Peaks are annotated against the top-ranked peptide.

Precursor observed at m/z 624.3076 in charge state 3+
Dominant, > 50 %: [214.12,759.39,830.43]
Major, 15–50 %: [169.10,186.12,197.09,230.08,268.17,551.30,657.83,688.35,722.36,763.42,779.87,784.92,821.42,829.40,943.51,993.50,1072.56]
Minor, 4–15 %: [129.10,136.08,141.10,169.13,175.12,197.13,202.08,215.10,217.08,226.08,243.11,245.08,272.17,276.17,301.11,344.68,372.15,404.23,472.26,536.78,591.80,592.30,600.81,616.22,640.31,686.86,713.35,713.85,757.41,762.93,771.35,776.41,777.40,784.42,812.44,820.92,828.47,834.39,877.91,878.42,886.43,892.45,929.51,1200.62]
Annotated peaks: y1 +R 175.12, y2 +T 276.17, y3 +Q 404.23, y4 +F 551.30, y5 +H 688.35, y5^2 344.68, y6 +A 759.39, y7 +A 830.43, y8 +L 943.51, y8^2 472.26, y9 +E 1072.56, y9^2 536.78, y10 +Q 1200.62, y10^2 600.81, y11^2 +N 657.83, y12^2 +E 722.36, y13^2 +D 779.87, y14^2 +V 829.40, y15^2 +N 886.43, b2 +VN 214.12, y10-H2O^2 591.80, y10-NH3^2 592.30, y12-H2O^2 713.35, y13-NH3^2 771.35, y15-NH3^2 877.91, b2-NH3 197.09, a2 186.12, int(VD) 215.10, int(DE-CO) 217.08, int(NQ) 243.11, int(DE) 245.08, int(ENQ) 372.15, y12-H2O^2+i 713.85
Sequence: VNVDENQELAAHFQTR, very high, 99%
PTMs: none
Chemical formula: C79H123N25O28
Monoisotopic mass: 1869.8969 Da
Residues the ladder does not order: none

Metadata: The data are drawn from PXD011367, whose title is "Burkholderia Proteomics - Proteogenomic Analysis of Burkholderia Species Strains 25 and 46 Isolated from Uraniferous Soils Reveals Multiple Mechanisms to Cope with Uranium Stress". In terms of species, the sample is from Burkholderia sp. H5.7(2011). Conditions of this sample: strain: SRS-46; genome: SAMN08567954; material: cells; treatment: untreated (no uranium); dose: 0 µM uranium; time: 1 day; medium: 4 M medium with 0.04% yeast extract. Proteolysis was carried out with trypsin. Instrument of acquisition: Q Exactive.